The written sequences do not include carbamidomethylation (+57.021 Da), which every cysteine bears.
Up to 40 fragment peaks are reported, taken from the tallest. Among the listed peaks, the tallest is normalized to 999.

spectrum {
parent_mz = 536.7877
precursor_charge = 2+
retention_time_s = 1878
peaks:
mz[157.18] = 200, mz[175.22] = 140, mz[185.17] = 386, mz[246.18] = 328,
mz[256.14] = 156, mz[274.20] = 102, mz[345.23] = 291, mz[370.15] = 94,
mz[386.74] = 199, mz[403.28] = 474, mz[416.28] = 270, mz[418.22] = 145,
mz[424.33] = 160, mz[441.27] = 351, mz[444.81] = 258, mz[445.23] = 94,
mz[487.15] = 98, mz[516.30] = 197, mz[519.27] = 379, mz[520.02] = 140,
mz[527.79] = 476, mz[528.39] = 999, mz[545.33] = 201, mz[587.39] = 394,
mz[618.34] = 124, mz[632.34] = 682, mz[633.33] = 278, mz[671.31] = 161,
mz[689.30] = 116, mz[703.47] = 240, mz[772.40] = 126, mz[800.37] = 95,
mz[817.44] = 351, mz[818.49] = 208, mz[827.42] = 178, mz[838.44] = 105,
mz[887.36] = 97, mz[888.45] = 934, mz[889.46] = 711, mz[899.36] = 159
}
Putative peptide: AIANASEAVAR
Est. probability: 99%
Also possible: none close
Modifications: none | Error: -6.0 ppm | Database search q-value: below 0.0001
Identified fragments: 888.45: y9, 632.34: y6, 527.79: p-H2O 2+, 185.17: b2, 441.27: b5, 817.44: y8, 246.18: y2, 345.23: y3, 633.33: y6 M+1, 416.28: y4, 444.81: y9 2+, 703.47: y7, 818.49: y8 M+1, 545.33: y5, 157.18: a2, 827.42: b9, 424.33: b5-NH3, 256.14: b3, 175.22: y1, 800.37: y8-NH3, 370.15: b4

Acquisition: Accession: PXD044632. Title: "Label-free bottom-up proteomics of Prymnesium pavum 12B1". The sample is from Prymnesium parvum. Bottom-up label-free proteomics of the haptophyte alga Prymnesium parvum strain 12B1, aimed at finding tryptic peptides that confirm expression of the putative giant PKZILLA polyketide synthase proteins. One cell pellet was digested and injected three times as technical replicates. The sample: strain: 12B1; material: lyophilized cell pellet; extract: tryptic peptides (urea/SDS lysate). Proteolytic enzyme: trypsin. MS2 spectra: CID, acquired on Orbitrap Fusion. Low-resolution MS/MS; allow 0.5 m/z on fragment masses.